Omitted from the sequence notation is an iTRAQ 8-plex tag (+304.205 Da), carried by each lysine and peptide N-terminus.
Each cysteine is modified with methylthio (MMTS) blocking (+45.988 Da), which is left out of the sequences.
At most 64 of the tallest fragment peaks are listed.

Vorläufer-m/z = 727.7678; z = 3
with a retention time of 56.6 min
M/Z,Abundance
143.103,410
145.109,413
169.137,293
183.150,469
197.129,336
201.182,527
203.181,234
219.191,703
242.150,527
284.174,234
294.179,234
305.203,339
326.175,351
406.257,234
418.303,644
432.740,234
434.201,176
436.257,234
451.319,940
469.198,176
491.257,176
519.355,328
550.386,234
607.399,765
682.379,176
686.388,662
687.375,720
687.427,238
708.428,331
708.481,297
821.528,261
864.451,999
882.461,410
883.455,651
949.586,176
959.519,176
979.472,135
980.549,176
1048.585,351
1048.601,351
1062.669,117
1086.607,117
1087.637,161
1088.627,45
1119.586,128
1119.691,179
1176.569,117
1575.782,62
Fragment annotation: 607.399 y3+ +GVK | 821.528 y5+ +IT | 949.586 y6+ +Q | 1062.669 y7+ +L | 406.257 b1+ +T | 864.451 b5+ | 959.519 b6-H2O+
Assignment: TLTDELAALQITGVK - 0.99
Molecular formula: C83[13C]14H169N23[15N]2O30; Calculated monoisotopic mass: 2180.2878 Da; Precursor mass error: -2.8 ppm; Matched intensity: 17%; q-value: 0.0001; Protein match: Estradiol 17-beta-dehydrogenase 11 (HSD17B11, Q8NBQ5)

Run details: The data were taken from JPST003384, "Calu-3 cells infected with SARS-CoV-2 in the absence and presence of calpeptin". The biological source of the sample is Homo sapiens. Experimental condition: strain: Calu-3; material: cells. The digest was prepared with trypsin. Tandem mass spectra were obtained on TripleTOF 5600.